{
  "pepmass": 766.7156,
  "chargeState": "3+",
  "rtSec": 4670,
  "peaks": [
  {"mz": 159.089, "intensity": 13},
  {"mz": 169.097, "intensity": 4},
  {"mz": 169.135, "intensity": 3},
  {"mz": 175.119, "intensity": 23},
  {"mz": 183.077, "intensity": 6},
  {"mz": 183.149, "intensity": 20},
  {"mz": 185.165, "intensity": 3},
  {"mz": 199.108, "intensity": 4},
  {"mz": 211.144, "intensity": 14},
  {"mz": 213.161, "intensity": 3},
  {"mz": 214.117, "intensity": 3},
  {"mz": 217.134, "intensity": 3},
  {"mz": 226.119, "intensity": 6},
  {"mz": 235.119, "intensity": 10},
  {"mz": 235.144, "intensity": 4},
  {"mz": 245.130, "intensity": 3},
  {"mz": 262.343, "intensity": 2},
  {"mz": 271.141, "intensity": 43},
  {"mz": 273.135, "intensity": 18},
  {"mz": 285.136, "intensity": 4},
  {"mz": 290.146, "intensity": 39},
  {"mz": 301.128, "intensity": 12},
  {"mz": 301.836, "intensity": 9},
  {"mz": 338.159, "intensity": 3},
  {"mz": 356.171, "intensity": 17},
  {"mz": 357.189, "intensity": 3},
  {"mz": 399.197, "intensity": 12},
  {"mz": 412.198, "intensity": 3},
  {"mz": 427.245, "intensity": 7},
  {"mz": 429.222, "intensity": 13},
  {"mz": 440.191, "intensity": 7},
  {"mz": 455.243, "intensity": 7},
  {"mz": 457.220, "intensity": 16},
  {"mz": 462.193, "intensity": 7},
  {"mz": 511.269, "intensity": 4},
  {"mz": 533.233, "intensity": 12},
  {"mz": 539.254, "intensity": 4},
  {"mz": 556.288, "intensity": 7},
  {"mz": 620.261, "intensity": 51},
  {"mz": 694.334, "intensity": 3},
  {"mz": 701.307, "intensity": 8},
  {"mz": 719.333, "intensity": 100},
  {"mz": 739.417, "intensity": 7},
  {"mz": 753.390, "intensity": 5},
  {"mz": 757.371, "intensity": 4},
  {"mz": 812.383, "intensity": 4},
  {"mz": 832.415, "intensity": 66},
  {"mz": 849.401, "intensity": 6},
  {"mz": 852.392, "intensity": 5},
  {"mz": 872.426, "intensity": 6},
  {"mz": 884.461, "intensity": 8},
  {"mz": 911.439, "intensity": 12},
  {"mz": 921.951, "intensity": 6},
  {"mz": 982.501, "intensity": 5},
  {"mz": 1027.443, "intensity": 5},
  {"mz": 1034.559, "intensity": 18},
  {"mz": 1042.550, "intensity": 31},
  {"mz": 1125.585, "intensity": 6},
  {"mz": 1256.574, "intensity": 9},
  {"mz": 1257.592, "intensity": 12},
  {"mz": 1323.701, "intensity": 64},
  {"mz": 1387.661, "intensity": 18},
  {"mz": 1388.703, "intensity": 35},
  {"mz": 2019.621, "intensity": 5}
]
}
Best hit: GVNWVAFHPTM[Oxidation]PLIVSAGDDR
Estimated confidence: confident, 99%
Modified residues: oxidation on M11; Calculated monoisotopic mass: 2297.1263 Da; Precursor mass error: -0.6 ppm; Backbone bonds with an ion: 12 of 20; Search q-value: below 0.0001; Protein match: Coatomer subunit alpha (SMACR_03535, A0A8S8ZZB5); Neutral mass: 2297.125 Da; Residues whose order the peaks leave open: G1-N3, A6-H8, P9-M11, P12-L13, G18-D19
Peak identities:
y7: 719.333
y8: 832.415
y6: 620.261
b3: 271.141
y2: 290.146
y10: 1042.550
y1: 175.119
internal-PL-CO: 183.149
internal-NW-CO: 273.135
internal-AFH: 356.171
b4: 457.220
internal-PL: 211.144
a4: 429.222
Imm-W: 159.089
internal-NW: 301.128
y5: 533.233
b8: 911.439
internal-HP: 235.119
b11: 1256.574
b4-NH3: 440.191
y4: 462.193
b5: 556.288
y11-CH4SO: 1125.585
b7-NH3: 757.371
b5-NH3: 539.254
internal-FH: 285.136
internal-PT: 199.108
internal-IV-CO: 185.165
internal-VN: 214.117
internal-IV: 213.161
internal-WVA: 357.189

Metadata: Species: Sordaria macrospora. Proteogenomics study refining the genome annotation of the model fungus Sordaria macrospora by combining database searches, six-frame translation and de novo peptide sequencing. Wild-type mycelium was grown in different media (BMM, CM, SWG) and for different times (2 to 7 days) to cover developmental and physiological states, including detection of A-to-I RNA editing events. Protease used: trypsin.